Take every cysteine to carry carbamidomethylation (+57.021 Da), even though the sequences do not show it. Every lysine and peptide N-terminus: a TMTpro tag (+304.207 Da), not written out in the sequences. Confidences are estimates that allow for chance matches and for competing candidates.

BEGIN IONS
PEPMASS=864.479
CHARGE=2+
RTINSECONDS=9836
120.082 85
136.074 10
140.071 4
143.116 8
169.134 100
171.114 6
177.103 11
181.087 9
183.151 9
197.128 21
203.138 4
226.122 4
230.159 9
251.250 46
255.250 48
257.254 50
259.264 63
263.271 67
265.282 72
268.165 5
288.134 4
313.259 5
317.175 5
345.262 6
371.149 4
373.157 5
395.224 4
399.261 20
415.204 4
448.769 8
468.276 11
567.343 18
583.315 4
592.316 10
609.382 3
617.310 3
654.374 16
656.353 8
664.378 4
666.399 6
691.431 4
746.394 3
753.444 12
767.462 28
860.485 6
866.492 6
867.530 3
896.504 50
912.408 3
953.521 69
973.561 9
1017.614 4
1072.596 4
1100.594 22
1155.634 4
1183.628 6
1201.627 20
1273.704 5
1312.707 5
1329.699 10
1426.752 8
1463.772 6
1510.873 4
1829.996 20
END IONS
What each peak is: 120.082 Imm-F; 953.521 b6; 896.504 b5; 767.462 b4; 1100.594 b7; 399.261 y4; 1201.627 b8; 567.343 b2; 654.374 b3; 468.276 b1; 136.074 Imm-Y; 1329.699 b9; 1426.752 b10; 1183.628 b8-H2O; 268.165 internal PVA; 1072.596 a7; 203.138 y2
Proposed peptide: YVSLEGFTQPVAI
Est. probability: 0.99
Mods: only the fixed ones
Molecular formula: C75[13C]7H127N15[15N]2O23
Matched intensity: 35%
Backbone bonds with an ion: 11 of 12
Termini: one end was not made by the enzyme
Residues the ladder does not order: A12-I13

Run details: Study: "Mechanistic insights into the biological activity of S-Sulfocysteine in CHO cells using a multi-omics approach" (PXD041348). The material is from Cricetulus griseus. The protease here was trypsin. Note that the instrument was timsTOF Pro.